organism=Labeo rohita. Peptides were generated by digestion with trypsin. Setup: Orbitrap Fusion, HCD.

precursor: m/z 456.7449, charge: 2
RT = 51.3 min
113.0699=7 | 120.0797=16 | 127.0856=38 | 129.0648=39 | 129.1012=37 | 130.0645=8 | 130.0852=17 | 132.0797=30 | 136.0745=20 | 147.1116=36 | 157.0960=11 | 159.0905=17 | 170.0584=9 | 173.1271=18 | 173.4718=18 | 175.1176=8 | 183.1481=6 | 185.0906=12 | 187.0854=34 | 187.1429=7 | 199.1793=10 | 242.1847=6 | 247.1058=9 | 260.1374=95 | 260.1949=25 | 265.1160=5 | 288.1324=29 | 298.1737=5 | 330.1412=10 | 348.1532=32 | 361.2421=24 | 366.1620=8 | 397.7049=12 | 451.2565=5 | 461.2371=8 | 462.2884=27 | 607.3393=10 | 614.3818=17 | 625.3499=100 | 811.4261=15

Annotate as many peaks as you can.
y1 at 147.11 | y2 at 260.19 | y3 at 361.24 | y4 at 462.29 | y5 at 625.35 | y6 at 811.43 | b2 at 288.13 | y1-H2O at 129.10 | y1-NH3 at 130.09 | y2-H2O at 242.18 | y5-H2O at 607.34 | y6-NH3^2 at 397.70 | a2 at 260.14 | int. YT-H2O at 247.11 | int. YT at 265.12 | int. YTT-H2O at 348.15 | int. YTT at 366.16 | Imm-Y at 136.07 | Imm-W at 159.09

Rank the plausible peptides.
{"TWYTTLK": 0.99}

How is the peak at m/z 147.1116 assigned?
For m/z 147.1116, the assignment is y1: the last residue (K), charge 1+.

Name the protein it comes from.
Translocator (ROHU_013224, A0A498LB99), residues 42 to 48; the same sequence is also encoded elsewhere (other genes: 1).